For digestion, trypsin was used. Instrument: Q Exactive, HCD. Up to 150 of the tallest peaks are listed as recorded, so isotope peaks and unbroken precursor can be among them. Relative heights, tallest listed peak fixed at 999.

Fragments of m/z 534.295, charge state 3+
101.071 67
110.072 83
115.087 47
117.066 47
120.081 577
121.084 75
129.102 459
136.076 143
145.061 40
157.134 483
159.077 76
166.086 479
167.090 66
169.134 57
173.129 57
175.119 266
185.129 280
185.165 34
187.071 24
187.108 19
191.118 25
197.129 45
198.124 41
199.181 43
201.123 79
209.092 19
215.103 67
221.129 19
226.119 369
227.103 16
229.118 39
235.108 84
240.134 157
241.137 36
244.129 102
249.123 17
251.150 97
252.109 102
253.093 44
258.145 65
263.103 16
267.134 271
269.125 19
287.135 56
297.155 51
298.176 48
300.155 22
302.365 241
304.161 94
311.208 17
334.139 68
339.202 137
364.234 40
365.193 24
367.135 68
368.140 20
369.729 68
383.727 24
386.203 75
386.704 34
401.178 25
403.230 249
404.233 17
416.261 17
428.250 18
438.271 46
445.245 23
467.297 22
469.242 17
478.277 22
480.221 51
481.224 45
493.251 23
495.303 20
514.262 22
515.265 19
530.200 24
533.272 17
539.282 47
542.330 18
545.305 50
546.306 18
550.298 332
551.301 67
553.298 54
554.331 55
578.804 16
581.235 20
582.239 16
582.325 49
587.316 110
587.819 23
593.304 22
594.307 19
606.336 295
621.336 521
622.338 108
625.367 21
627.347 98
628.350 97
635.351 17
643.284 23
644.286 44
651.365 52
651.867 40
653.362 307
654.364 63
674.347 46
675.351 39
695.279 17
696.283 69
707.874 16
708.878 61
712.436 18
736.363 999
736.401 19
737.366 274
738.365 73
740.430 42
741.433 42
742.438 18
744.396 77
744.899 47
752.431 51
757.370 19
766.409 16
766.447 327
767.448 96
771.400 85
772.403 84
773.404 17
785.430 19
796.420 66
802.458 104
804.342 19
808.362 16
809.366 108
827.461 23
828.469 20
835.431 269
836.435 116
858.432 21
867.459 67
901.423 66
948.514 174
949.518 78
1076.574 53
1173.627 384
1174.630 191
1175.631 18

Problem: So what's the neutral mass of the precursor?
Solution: Computed: 1599.863 Da. Method: (m/z − 1.00728) × 3.

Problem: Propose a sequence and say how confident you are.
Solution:
#1 LADKPQLVDAFVER, 99%

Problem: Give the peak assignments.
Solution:
ion	m/z
y1 +R	175.119
y2 +E	304.161
y3 +V	403.230
y4 +F	550.298
y5 +A	621.336
y6 +D	736.363
y7 +V	835.431
y8 +L	948.514
y9 +Q	1076.574
y10 +P	1173.627
y10 2+	587.316
y11 2+ +K	651.365
y12 2+ +D	708.878
y13 2+ +A	744.396
b2 +LA	185.129
b3 +D	300.155
b4 +K	428.250
b6 +PQ	653.362
b7 +L	766.447
b7 2+	383.727
y2-NH3	287.135
y3-NH3	386.203
y10-NH3 2+	578.804
b6-H2O	635.351
a2	157.134
a6	625.367
int. AD-CO	159.077
int. AD	187.071
int. VD-CO	187.108
int. PQ-CO	198.124
int. VE-CO	201.123
int. VD	215.103
int. PQ	226.119
int. VE	229.118
int. DK	244.129
int. DAF	334.139
int. PQL	339.202
int. PQLV	438.271
int. KPQL	467.297
int. DKPQ	469.242
int. PQLVD	553.298
imm Q	101.071
imm F	120.081
imm F isotope	121.084
y3 isotope	404.233
y4 isotope	551.301
y10 2+ isotope	587.819
y5 isotope	622.338
y11 2+ isotope	651.867
b6 isotope	654.364
y6 isotope	737.366
y6 2nd isotope	738.365
y13 2+ isotope	744.899
b7 isotope	767.448
y7 isotope	836.435
y8 isotope	949.518
y10 isotope	1174.630
y10 2nd isotope	1175.631

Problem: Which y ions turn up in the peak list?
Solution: y1, y2, y3, y4, y5, y6, y7, y8, y9, y10, y11, y12 and y13.